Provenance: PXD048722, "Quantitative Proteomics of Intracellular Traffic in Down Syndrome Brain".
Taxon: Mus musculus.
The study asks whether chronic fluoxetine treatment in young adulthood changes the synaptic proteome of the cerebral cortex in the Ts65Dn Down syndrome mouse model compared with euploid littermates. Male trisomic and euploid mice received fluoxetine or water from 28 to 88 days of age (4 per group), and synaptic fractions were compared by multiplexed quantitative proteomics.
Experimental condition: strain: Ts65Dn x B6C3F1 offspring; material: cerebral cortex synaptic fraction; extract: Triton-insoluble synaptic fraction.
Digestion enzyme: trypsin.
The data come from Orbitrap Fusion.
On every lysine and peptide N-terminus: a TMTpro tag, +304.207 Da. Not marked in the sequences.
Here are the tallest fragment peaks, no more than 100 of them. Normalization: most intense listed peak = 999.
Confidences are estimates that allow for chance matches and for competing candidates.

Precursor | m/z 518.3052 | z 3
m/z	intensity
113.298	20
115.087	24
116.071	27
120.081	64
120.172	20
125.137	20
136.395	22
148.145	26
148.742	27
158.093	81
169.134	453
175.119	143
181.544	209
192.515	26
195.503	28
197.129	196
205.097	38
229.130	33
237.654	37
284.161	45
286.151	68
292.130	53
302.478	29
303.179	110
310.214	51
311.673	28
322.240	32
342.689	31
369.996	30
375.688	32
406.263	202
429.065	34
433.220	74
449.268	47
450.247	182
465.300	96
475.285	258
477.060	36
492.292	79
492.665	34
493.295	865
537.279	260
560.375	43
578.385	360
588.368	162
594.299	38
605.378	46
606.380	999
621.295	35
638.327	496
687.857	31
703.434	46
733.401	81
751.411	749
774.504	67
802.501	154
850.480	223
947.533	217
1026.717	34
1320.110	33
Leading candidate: TSIPVLTSFGAR [0.99]
Mods: only the fixed ones
Formula: C64[13C]7H118N16[15N]2O20
Calculated monoisotopic mass: 1551.8945 Da
Cleavages seen: 10 of 11
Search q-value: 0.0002
Protein match: SRC kinase signaling inhibitor 1 (Srcin1, Q9QWI6)
Protein positions: 1233-1244
Species: Mus musculus
Order not fixed by the main ion series: G10-A11
What each peak is:
120.081,immonium F
158.093,y1-NH3
169.134,int(PV-CO)
175.119,y1
197.129,int(PV)
205.097,int(FG)
229.130,y2-NH3
286.151,y3-NH3
292.130,int(SFG)
303.179,y3
310.214,int(IPV)
406.263,b1
433.220,y4-NH3
450.247,y4
465.300,a2
475.285,b2-H2O
493.295,b2
537.279,y5
578.385,a3
588.368,b3-H2O
606.380,b3
621.295,y6-NH3
638.327,y6
703.434,b4
733.401,y7-H2O
751.411,y7
774.504,a5
802.501,b5
850.480,y8
947.533,y9